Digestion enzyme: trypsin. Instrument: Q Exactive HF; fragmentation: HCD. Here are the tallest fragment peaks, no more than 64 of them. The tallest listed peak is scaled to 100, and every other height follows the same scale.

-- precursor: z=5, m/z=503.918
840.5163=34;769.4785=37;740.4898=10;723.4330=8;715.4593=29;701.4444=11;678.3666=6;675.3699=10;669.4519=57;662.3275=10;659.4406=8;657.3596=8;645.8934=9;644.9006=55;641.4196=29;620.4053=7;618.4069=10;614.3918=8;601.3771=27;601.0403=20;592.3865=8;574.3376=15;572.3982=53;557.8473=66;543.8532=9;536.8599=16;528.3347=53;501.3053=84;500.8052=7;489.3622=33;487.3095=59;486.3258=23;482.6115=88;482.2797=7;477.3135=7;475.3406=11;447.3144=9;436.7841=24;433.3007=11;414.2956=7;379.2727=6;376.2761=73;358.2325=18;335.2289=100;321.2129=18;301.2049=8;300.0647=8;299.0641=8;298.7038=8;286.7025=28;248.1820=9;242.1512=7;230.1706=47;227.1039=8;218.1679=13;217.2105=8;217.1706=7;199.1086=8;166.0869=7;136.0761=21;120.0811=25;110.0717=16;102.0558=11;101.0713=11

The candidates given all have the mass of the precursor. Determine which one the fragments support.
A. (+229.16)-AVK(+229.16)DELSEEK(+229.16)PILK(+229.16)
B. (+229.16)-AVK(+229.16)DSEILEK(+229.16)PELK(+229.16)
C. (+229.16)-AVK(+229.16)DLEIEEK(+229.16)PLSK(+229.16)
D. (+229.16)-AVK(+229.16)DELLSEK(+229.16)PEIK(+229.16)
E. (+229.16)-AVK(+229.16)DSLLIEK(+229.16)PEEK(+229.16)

Select D ((+229.16)-AVK(+229.16)DELLSEK(+229.16)PEIK(+229.16)). Match counts for b and y ions: 8 for A, 11 for B, 8 for C, 16 for D and 4 for E.

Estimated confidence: 0.99
Annotation: 102.0558 [immonium E] | 230.1706 [cleaved tag] | 301.2049 [b1] | 358.2325 [y4²⁺] | 376.2761 [y1] | 379.2727 [b3²⁺] | 436.7841 [b4²⁺] | 489.3622 [y2] | 501.3053 [b5²⁺] | 536.8599 [y5²⁺] | 557.8473 [b6²⁺] | 574.3376 [internal-SEK(+229.16)] | 592.3865 [y6-H2O²⁺] | 601.0403 [b10³⁺] | 601.3771 [y6²⁺] | 614.3918 [b7²⁺] | 618.4069 [y3] | 644.9006 [y7²⁺] | 701.4444 [y8²⁺] | 715.4593 [y4]
Probably co-isolated: (+229.16)-ALNLQAPPVK(+229.16) (3+), giving 414.2956 [b2] | 528.3347 [b3] | 572.3982 [y3] | 641.4196 [b4] | 669.4519 [y4] | 740.4898 [y5] | 769.4785 [b5] | 840.5163 [b6]